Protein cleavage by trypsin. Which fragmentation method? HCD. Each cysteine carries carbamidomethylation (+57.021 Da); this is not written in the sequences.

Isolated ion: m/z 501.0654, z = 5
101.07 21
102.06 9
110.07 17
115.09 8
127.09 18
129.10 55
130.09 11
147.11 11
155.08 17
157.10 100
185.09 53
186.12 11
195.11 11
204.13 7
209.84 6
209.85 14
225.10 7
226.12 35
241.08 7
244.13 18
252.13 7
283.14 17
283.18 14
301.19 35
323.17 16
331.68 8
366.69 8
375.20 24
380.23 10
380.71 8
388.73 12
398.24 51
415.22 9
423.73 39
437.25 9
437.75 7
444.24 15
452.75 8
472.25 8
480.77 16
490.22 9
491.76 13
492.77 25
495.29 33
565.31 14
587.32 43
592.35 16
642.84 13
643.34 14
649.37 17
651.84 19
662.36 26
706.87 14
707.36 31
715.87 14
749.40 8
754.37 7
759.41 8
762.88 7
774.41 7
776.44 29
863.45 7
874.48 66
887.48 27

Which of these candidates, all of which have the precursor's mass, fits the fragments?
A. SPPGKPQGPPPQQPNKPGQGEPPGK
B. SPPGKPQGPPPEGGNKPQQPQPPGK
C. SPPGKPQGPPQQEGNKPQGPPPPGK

Answer: C

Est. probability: 99%
Peak assignments: 157.10 (a2); 874.48 (y9); 129.10 (y1-H2O); 185.09 (b2); 398.24 (y4); 587.32 (y12++); 423.73 (b9++); 226.12 (int. PQ); 301.19 (y3); 495.29 (y5); 707.36 (y14-NH3++); 375.20 (b8++); 101.07 (imm(Q)); 651.84 (y13++); 127.09 (int. PG-CO); 649.37 (y7); 283.14 (int. PQG); 155.08 (int. PG); 323.17 (int. PPQ); 592.35 (y6); 283.18 (y3-H2O); 643.34 (y13-NH3++); 715.87 (y14++); 706.87 (y14-H2O++); 565.31 (int. PGKPQG); 642.84 (y13-H2O++); 130.09 (y1-NH3); 195.11 (int. PP); 147.11 (y1); 186.12 (y2-H2O); 380.23 (y4-H2O); 415.22 (b9-NH3++); 102.06 (imm(E)); 472.25 (b10++); 749.40 (b8); 366.69 (b8-NH3++); 437.75 (y9++); 204.13 (y2); 252.13 (int. PPG)